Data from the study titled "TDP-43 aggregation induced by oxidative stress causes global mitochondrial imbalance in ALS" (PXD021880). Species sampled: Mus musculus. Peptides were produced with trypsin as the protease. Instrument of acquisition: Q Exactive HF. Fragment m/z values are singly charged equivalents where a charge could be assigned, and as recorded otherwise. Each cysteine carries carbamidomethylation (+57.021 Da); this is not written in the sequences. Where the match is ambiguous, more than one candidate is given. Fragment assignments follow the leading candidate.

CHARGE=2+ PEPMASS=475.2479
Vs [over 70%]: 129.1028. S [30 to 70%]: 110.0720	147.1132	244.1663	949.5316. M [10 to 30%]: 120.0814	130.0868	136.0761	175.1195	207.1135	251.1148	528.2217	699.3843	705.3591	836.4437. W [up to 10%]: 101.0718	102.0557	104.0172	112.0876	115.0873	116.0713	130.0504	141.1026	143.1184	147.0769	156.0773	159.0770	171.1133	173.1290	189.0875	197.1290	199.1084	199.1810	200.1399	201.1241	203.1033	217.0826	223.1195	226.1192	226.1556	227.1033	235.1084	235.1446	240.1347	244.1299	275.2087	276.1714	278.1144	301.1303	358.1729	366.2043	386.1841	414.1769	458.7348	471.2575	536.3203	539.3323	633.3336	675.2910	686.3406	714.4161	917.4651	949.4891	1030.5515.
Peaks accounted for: 110.0720 is immonium H, 120.0814 is immonium F, 129.1028 is y1-H2O+, 130.0868 is y1-NH3+, 136.0761 is immonium Y, 147.1132 is y1+, 223.1195 is a2+, 251.1148 is b2+, 275.2087 is y2+, 386.1841 is a3+, 414.1769 is b3+, 528.2217 is b4+, 536.3203 is y4+, 675.2910 is b5+, 699.3843 is y5+, 836.4437 is y6+, 949.4891 is p+
Best hit: (ac)-AHYNFKK
Confidence: secure, 99%
Modifications: acetylation on the N-terminus; Formula: C45H64N12O11; Monoisotopic mass: 948.4818 Da; Intensity explained: 52%; Protein: GTP-binding protein 4 (Gtpbp4, Q99ME9); Position in protein: 2-8; Precursor neutral mass: 948.481 Da